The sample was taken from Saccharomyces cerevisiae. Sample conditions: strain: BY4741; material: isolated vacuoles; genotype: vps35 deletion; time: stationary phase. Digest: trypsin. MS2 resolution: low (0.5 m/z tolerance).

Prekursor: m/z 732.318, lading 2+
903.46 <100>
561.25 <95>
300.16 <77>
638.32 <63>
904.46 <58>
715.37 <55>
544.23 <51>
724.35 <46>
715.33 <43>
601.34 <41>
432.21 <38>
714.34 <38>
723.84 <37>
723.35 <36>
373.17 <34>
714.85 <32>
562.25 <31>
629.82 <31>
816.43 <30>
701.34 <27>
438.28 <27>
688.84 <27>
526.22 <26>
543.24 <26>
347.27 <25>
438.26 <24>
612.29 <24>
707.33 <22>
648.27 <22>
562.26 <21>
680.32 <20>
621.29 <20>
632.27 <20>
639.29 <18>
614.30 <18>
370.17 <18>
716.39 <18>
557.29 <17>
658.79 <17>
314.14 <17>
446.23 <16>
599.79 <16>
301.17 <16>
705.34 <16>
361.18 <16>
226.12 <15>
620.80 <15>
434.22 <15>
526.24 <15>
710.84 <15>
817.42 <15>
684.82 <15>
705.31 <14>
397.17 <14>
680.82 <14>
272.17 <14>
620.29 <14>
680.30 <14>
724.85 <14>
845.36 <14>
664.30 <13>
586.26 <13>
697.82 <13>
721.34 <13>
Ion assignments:
- 300.16: b3-H2O
- 432.21: b4
- 438.28: y3
- 543.24: b5-H2O
- 544.23: b5-NH3
- 561.25: b5
- 562.25: b5+i
- 601.34: y4
- 638.32: y10^2
- 648.27: b6
- 688.84: y11^2
- 715.37: y5
- 716.39: y5+i
- 723.35: parent-H2O^2
- 816.43: y6
- 817.42: y6+i
- 845.36: b8-H2O
- 903.46: y7
- 904.46: y7+i
Putative peptide: STENESTNYQYK
Estimated probability: 99%
Theoretical neutral mass: 1462.6212 Da | Explained intensity: 47% | Neutral mass: 1462.621 Da | Residues whose order the peaks leave open: E3-N4, Q10-K12